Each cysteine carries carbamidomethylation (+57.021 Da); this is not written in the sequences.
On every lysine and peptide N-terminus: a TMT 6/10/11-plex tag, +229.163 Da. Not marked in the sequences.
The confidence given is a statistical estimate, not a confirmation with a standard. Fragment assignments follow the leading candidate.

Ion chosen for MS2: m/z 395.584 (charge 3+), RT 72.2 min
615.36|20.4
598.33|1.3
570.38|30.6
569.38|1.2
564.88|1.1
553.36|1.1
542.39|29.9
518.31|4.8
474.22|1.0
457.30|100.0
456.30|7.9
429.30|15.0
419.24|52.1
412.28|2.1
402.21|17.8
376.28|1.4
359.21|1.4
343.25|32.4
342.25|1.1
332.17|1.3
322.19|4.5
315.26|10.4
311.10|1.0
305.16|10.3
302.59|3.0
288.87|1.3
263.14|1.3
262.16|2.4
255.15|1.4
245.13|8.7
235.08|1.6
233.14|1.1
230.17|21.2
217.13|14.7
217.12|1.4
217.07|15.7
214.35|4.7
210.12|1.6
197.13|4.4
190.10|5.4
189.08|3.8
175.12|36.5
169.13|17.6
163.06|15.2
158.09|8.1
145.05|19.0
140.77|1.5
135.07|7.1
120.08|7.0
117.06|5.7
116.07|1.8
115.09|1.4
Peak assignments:
175.12 y1 +R
322.19 y2 +F
419.24 y3 +P
210.12 y3^2+
518.31 y4 +V
615.36 y5 +P
343.25 b1 +L
457.30 b2 +N
570.38 b3 +I
158.09 y1-NH3
305.16 y2-NH3
402.21 y3-NH3
598.33 y5-NH3
553.36 b3-NH3
315.26 a1
429.30 a2
542.39 a3
169.13 internal PV-CO
197.13 internal PV
217.13 internal PF-CO
245.13 internal PF
120.08 immonium F
230.17 cleaved tag
Candidates, best first: {"LNIPVPFR": "99%"}
Modified residues: only the fixed ones
Chemical formula: C54[13C]4H94N13[15N]O12
Explained intensity: 80%
Protein match: Titin (Ttn, A2ASS6)
Residues: 16193-16200

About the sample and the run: The sample analysed here came from Mus musculus. Experimental condition: material: skeletal muscle. Digestion enzyme: trypsin. Instrument for these spectra: Q Exactive HF.